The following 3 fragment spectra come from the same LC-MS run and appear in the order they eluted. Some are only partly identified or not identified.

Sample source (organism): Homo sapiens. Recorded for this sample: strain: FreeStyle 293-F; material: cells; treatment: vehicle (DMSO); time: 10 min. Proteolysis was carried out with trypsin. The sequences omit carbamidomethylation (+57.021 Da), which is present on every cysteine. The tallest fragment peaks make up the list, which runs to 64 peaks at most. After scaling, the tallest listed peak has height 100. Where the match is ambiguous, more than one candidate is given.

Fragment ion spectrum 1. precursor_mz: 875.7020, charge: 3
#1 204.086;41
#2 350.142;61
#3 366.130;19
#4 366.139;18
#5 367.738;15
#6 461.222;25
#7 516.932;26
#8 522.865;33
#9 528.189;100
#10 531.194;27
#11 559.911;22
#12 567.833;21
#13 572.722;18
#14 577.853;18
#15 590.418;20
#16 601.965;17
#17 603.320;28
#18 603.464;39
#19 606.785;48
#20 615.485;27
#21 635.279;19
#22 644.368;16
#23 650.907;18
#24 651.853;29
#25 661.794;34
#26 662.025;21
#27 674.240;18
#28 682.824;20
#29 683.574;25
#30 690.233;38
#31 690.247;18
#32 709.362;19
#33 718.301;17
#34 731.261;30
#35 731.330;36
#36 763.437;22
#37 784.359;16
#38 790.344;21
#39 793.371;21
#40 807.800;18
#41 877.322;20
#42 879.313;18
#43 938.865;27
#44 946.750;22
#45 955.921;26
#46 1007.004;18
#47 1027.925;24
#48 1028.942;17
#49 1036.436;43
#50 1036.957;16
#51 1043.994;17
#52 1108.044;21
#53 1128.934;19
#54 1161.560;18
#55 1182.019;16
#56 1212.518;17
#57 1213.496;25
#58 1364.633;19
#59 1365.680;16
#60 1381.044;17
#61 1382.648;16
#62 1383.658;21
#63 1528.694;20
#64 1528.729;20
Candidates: no reliable match

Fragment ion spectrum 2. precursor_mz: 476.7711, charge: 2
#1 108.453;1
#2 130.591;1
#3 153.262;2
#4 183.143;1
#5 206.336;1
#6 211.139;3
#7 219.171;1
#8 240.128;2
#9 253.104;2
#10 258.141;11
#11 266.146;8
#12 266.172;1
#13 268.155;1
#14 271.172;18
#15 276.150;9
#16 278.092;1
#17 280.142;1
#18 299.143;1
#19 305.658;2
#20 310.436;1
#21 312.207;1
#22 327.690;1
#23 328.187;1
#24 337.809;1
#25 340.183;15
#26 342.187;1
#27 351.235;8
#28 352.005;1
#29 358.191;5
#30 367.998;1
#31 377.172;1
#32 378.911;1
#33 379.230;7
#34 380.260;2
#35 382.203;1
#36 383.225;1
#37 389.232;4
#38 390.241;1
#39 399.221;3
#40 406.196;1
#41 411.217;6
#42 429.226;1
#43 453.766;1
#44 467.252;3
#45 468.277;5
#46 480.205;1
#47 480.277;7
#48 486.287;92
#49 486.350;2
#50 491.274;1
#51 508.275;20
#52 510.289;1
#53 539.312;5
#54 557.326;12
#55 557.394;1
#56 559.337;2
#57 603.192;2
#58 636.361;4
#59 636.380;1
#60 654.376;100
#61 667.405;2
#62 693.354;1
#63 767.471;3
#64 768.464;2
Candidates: no reliable match

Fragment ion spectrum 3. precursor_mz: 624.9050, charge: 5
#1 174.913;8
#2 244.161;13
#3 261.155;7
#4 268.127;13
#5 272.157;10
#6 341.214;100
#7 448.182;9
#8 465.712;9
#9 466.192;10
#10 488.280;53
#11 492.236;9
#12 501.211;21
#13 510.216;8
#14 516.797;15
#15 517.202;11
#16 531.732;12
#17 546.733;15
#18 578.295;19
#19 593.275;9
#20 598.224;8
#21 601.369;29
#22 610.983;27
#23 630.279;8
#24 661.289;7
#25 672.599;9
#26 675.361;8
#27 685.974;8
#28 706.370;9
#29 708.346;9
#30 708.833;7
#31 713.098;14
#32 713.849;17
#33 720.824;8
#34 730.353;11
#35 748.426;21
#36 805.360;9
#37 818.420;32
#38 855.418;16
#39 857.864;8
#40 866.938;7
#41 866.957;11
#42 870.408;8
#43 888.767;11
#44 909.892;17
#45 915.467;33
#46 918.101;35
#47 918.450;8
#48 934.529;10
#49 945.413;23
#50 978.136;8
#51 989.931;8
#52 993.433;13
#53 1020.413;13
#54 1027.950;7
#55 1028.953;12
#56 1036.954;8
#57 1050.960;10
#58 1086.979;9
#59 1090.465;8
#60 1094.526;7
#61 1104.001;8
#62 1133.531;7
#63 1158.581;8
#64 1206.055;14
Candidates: no peptide assigned